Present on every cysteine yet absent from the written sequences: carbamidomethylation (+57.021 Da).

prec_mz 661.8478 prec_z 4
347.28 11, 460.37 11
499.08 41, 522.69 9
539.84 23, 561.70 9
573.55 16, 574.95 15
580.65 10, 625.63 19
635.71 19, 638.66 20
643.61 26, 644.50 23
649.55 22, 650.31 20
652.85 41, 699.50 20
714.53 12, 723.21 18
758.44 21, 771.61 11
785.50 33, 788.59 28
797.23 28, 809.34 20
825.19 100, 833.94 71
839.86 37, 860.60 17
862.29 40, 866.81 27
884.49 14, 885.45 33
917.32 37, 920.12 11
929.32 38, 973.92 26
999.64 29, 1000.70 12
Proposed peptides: {"KQDDVLLTDTTFRDAHQSLLATR": 0.99}
PTMs: none | Elemental formula: C113H186N34O39 | Precursor mass error: +0.2 ppm | Cleavages seen: 11 of 22 | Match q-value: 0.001 | Protein match: Pyruvate carboxylase (pycA, A0A0H3JRU9) | Protein positions: 529-551 | Species: Staphylococcus aureus | Observed mass: 2643.362 Da | Order taken from the database: Q2-L6, T10-D14, Q17-S18, A21-R23
Peak identities: 347.28 -> y3 +ATR; 460.37 -> y4 +L; 573.55 -> y5 +L; 788.59 -> y7 +QS; 499.08 -> y9++ +AH; 809.34 -> y14++; 539.84 -> y14+++; 866.81 -> y15++ +D; 917.32 -> y16++ +T; 973.92 -> y17++ +L; 649.55 -> y17+++; 839.86 -> y22+++; 825.19 -> b14++; 860.60 -> b15++ +A; 929.32 -> b16++ +H; 920.12 -> b16-H2O++

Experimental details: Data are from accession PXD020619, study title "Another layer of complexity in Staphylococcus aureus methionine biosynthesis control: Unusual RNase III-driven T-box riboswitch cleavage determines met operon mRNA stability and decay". Sample origin: Staphylococcus aureus subsp. aureus str. Newman. Sample details: strain: Newman; material: cells; medium: chemically defined medium without methionine; treatment: methionine addition after methionine deprivation; dose: 10 mM methionine. Enzyme used for proteolysis: trypsin. Expect fragment mass errors of up to 0.5 m/z.